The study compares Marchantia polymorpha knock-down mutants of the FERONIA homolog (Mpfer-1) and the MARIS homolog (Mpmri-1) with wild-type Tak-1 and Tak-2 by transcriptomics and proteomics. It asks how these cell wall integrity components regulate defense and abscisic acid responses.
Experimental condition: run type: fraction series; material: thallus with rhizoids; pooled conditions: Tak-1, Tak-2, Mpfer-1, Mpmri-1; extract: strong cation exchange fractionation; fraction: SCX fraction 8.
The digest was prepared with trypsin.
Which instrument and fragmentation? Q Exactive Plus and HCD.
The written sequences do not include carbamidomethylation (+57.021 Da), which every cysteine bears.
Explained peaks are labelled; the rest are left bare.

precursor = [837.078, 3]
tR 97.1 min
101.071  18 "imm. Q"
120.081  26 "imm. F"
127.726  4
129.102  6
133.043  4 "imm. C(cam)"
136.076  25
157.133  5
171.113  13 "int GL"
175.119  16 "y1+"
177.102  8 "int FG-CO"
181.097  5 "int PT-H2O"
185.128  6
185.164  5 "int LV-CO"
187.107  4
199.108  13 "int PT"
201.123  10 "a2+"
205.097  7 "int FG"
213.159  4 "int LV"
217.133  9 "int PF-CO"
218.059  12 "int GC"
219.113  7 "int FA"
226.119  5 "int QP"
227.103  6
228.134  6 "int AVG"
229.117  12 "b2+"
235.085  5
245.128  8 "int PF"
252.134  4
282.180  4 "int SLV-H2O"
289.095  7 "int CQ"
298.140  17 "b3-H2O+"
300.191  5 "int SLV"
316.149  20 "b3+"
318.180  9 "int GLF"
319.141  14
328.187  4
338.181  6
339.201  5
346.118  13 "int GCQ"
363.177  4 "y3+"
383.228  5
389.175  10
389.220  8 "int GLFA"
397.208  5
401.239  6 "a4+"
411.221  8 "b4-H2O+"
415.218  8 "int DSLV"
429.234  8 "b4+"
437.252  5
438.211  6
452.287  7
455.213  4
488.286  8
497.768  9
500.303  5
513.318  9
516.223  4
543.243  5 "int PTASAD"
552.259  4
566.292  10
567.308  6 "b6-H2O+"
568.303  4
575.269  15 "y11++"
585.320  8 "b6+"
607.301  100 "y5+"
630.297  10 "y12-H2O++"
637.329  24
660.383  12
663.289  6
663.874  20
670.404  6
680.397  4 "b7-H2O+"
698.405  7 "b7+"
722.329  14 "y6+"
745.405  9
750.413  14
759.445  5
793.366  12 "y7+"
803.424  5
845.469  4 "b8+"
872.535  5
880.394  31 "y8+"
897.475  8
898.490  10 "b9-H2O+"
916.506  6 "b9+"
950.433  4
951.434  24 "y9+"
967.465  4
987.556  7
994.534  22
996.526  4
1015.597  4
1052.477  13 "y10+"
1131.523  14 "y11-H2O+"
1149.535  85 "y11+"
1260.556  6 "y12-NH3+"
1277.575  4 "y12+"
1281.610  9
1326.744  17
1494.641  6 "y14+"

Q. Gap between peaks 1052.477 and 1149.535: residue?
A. Gap of 97.058 observed, consistent with residue mass 97.053 for proline (P).

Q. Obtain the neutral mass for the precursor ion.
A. A neutral mass of 2508.212 Da follows from (m/z − 1.00728) × 3.

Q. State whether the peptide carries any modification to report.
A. No modifications to list.

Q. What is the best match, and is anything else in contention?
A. LDSLVGLFAVGCQPTASADPFGMR, probability 99%

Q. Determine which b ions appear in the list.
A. b2, b3, b4, b6, b7, b8 and b9.

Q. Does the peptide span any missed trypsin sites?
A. No site was missed.

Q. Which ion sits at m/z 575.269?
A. m/z 575.269, ion y11++, the last 11 residues (PTASADPFGMR), charge 2+.